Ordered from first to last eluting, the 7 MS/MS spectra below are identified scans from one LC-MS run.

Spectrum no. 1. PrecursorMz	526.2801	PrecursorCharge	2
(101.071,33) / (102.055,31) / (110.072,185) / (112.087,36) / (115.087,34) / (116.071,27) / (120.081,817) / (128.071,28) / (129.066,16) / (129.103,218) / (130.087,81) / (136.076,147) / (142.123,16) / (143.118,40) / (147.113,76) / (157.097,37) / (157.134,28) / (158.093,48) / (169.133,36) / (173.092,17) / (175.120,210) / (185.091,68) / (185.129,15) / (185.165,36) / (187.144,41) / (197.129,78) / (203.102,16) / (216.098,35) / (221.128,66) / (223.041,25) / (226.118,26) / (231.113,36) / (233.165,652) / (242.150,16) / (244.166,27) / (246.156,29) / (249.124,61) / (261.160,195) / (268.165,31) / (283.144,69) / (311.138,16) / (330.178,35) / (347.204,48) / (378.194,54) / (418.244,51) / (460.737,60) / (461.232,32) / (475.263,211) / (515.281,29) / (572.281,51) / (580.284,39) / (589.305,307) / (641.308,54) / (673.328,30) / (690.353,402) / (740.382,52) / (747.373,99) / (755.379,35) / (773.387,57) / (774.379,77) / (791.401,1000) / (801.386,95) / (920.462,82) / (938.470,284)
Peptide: IFTTNGATAR (prob. 99%)
Chemical formula: C45H74N14O15
Calculated monoisotopic mass: 1050.5458 Da
Explained intensity: 73%
Peaks accounted for: 101.071 internal GA-CO | 112.087 imm. R-NH3 | 120.081 imm. F | 129.066 internal GA | 158.093 y1-NH3 | 173.092 internal AT | 175.120 y1 | 185.091 internal TT-H2O | 203.102 internal TT | 216.098 internal TN | 221.128 internal FT-CO | 231.113 internal FT-H2O | 233.165 a2 | 246.156 y2 | 249.124 internal FT | 261.160 b2 | 330.178 y3-NH3 | 347.204 y3 | 418.244 y4 | 460.737 y9-H2O^2+ | 475.263 y5 | 572.281 y6-NH3 | 589.305 y6 | 673.328 y7-NH3 | 690.353 y7 | 773.387 y8-H2O | 774.379 y8-NH3 | 791.401 y8 | 920.462 y9-H2O | 938.470 y9

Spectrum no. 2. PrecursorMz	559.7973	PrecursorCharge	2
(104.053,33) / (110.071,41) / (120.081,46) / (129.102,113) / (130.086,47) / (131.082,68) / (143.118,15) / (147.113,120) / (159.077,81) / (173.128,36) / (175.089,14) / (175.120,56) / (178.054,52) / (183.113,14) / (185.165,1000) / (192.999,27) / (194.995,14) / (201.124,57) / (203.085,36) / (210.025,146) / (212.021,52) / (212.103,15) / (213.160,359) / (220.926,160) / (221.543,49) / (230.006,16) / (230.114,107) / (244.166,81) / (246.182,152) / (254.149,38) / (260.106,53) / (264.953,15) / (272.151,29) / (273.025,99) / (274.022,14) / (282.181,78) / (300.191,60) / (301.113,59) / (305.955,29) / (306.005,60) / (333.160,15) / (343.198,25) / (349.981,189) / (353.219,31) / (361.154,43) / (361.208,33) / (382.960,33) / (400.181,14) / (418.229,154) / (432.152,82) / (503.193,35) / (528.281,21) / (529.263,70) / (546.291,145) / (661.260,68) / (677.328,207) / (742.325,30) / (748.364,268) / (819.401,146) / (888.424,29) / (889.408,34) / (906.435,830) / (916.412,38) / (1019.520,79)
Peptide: VLSAAMQGDVK (prob. 99%)
Chemical formula: C47H83N13O16S
Calculated monoisotopic mass: 1117.5801 Da
Explained intensity: 76%
Peaks accounted for: 104.053 imm. M | 129.102 y1-H2O | 130.086 y1-NH3 | 131.082 internal SA-CO | 147.113 y1 | 159.077 internal SA | 173.128 internal LS-CO | 175.089 internal AM-CO | 183.113 internal LS-H2O | 185.165 a2 | 201.124 internal LS | 203.085 internal AM | 212.103 internal SAA-H2O | 213.160 b2 | 230.114 internal SAA | 246.182 y2 | 260.106 internal MQ | 282.181 b3-H2O | 300.191 b3 | 301.113 internal QGD | 343.198 y3-H2O | 353.219 b4-H2O | 361.154 internal SAAM | 361.208 y3 | 400.181 internal QGDV | 418.229 y4 | 432.152 internal MQGD | 528.281 y5-H2O | 529.263 y5-NH3 | 546.291 y5 | 677.328 y6 | 748.364 y7 | 819.401 y8 | 888.424 y9-H2O | 889.408 y9-NH3 | 906.435 y9 | 1019.520 y10

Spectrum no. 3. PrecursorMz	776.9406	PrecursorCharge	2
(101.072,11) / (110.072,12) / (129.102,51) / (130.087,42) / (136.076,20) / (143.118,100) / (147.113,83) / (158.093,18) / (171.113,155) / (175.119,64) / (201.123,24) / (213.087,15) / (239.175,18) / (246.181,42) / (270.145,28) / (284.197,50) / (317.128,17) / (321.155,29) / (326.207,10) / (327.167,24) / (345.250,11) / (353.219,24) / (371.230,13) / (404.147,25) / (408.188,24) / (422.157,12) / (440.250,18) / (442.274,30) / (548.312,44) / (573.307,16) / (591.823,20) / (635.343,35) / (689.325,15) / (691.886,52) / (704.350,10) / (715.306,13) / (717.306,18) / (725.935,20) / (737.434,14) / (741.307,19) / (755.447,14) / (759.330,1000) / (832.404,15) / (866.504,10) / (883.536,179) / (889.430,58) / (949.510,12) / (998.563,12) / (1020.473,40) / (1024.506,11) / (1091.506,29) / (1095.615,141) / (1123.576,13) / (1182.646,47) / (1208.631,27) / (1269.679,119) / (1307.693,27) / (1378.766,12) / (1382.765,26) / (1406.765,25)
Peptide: AVISSPDPVRGEVVK (prob. 99%)
Chemical formula: C68H117N19O22
Calculated monoisotopic mass: 1551.8621 Da
Explained intensity: 47%
Peaks accounted for: 129.102 y1-H2O | 130.087 y1-NH3 | 143.118 a2 | 147.113 y1 | 171.113 b2 | 201.123 internal IS | 213.087 internal PD | 246.181 y2 | 284.197 b3 | 345.250 y3 | 353.219 b4-H2O | 371.230 b4 | 440.250 b5-H2O | 442.274 y8^2+ | 548.312 y10^2+ | 591.823 y11^2+ | 635.343 y12^2+ | 691.886 y13^2+ | 866.504 y8-NH3 | 883.536 y8 | 998.563 y9 | 1095.615 y10 | 1182.646 y11 | 1208.631 b12 | 1269.679 y12 | 1307.693 b13 | 1378.766 a14 | 1382.765 y13 | 1406.765 b14

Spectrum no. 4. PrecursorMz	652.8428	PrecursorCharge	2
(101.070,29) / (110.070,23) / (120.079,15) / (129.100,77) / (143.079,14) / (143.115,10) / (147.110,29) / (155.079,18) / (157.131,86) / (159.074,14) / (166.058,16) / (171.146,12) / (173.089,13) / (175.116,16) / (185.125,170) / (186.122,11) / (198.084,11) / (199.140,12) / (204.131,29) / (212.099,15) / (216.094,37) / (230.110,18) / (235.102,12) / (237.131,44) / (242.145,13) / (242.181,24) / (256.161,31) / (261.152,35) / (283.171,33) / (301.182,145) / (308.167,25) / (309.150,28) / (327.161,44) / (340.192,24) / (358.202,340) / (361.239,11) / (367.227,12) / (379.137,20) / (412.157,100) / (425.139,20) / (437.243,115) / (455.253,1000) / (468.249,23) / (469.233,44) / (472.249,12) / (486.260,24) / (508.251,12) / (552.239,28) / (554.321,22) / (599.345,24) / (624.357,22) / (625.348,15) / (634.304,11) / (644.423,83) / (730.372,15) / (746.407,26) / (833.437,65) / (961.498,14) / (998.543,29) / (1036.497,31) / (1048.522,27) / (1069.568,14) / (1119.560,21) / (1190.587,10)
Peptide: IAASQSFLQPGGK selected as M+1 (prob. 90%)
Chemical formula: C58H94N16O18
Calculated monoisotopic mass: 1302.6932 Da
Explained intensity: 35%
Peaks accounted for: 101.070 imm. Q | 120.079 imm. F | 129.100 y1-H2O | 147.110 y1 | 157.131 a2 | 185.125 b2 | 186.122 y2-H2O | 204.131 y2 | 212.099 internal PGG | 230.110 internal AAS | 256.161 b3 | 261.152 y3 | 340.192 y4-H2O | 358.202 y4 | 469.233 y5-NH3 | 472.249 y9-H2O^2+ | 486.260 y5 | 599.345 y6 | 746.407 y7 | 833.437 y8 | 961.498 y9 | 1048.522 y10 | 1119.560 y11 | 1190.587 y12

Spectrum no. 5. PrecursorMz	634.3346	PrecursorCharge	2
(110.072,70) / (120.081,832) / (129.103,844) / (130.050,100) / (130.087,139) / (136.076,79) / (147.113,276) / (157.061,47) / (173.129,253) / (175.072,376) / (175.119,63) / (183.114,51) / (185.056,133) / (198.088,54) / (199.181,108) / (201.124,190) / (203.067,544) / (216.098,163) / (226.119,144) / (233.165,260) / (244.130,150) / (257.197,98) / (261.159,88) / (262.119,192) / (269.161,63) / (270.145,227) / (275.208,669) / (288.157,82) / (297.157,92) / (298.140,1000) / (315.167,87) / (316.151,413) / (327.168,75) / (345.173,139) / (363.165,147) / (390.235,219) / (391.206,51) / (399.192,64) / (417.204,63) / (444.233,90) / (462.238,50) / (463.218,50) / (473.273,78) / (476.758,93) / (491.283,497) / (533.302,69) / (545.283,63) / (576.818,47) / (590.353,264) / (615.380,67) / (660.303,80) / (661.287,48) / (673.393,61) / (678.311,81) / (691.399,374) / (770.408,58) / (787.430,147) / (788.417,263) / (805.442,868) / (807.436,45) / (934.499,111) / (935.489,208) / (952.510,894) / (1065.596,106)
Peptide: DSLFNTVTDKK (prob. 90%)
Chemical formula: C55H90N14O20
Calculated monoisotopic mass: 1266.6456 Da
Explained intensity: 88%
Peaks accounted for: 120.081 imm. F | 129.103 y1-H2O | 130.087 y1-NH3 | 147.113 y1 | 173.129 internal SL-CO | 175.072 a2 | 183.114 internal SL-H2O | 185.056 b2-H2O | 198.088 internal NT-H2O | 201.124 internal SL | 203.067 b2 | 216.098 internal NT | 233.165 internal LF-CO | 244.130 internal DK | 257.197 y2-H2O | 261.159 internal LF | 262.119 internal FN | 275.208 y2 | 288.157 a3 | 297.157 internal NTV-H2O | 298.140 b3-H2O | 315.167 internal NTV | 316.151 b3 | 363.165 internal FNT | 390.235 y3 | 462.238 internal SLFN | 463.218 b4 | 473.273 y4-H2O | 476.758 y8^2+ | 491.283 y4 | 533.302 y9^2+ | 576.818 y10^2+ | 590.353 y5 | 660.303 b6-H2O | 661.287 b6-NH3 | 673.393 y6-H2O | 678.311 b6 | 691.399 y6 | 787.430 y7-H2O | 788.417 y7-NH3 | 805.442 y7 | 934.499 y8-H2O | 935.489 y8-NH3 | 952.510 y8 | 1065.596 y9

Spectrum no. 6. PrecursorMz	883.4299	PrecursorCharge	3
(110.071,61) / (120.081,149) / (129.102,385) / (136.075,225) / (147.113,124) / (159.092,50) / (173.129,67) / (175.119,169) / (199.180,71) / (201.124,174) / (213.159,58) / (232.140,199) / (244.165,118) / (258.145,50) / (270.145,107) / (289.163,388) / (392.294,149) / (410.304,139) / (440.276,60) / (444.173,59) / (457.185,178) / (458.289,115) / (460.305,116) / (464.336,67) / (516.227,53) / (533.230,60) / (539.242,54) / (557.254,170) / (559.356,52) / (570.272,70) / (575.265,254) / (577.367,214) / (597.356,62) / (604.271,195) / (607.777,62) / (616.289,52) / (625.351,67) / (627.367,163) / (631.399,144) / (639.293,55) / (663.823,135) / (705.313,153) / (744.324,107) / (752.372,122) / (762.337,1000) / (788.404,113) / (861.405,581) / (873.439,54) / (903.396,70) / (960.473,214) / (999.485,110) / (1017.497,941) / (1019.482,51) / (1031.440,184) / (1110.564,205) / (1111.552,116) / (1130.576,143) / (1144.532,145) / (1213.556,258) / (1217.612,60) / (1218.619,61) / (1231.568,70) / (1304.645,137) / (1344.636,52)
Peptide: LSGSTEPC[Carbamidomethyl]AQLSISSIGVVGTAEDNR (prob. 99%)
Chemical formula: C108H182N32O43S
Calculated monoisotopic mass: 2647.2759 Da
Explained intensity: 60%
Peaks accounted for: 173.129 a2 | 175.119 y1 | 201.124 b2 | 258.145 b3 | 289.163 y2 | 457.185 internal PC[Carbamidomethyl]AQ | 533.230 y4 | 557.254 b6-H2O | 570.272 internal PC[Carbamidomethyl]AQL | 575.265 b6 | 604.271 y5 | 705.313 y6 | 744.324 y7-H2O | 762.337 y7 | 861.405 y8 | 903.396 b9 | 960.473 y9 | 999.485 y10-H2O | 1017.497 y10 | 1031.440 b10 | 1130.576 y11 | 1144.532 b11 | 1213.556 b12-H2O | 1217.612 y12 | 1218.619 y12 13C | 1231.568 b12 | 1304.645 y13 | 1344.636 b13

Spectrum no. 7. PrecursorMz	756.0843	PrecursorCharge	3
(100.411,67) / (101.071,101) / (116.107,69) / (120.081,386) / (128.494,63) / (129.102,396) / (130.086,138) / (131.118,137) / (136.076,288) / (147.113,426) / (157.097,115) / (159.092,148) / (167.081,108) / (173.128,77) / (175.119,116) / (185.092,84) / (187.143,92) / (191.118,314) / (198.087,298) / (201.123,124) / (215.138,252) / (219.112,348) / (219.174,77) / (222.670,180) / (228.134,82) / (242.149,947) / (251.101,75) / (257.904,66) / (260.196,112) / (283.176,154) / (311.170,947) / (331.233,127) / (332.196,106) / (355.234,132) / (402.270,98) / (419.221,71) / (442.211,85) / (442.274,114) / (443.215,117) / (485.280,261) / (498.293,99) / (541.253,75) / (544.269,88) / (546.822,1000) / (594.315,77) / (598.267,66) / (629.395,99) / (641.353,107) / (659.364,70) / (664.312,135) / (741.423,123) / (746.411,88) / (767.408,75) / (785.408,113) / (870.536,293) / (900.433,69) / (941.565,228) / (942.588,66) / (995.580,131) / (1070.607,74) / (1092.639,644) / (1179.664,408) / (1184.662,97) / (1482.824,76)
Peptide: LQIQSSQPSLNEAIQNLAAIK (prob. 99%)
Chemical formula: C98H168N28O33
Calculated monoisotopic mass: 2265.2329 Da
Explained intensity: 29%
Peaks accounted for: 101.071 imm. Q | 129.102 y1-H2O | 130.086 y1-NH3 | 147.113 y1 | 242.149 b2 | 260.196 y2 | 331.233 y3 | 355.234 b3 | 402.270 y4 | 629.395 y6 | 741.423 y14^2+ | 767.408 b7-H2O | 785.408 b7 | 870.536 y8 | 941.565 y9 | 1070.607 y10 | 1184.662 y11
Looks chimeric with: AFLSPPTLLEGPLR/2 at m/z 755.94, with 175.119 y1 | 219.112 b2 | 332.196 b3 | 442.274 y4 | 995.580 y9 | 1092.639 y10 | 1179.664 y11

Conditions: The biological source of the sample is Homo sapiens. Peptides were fragmented with HCD.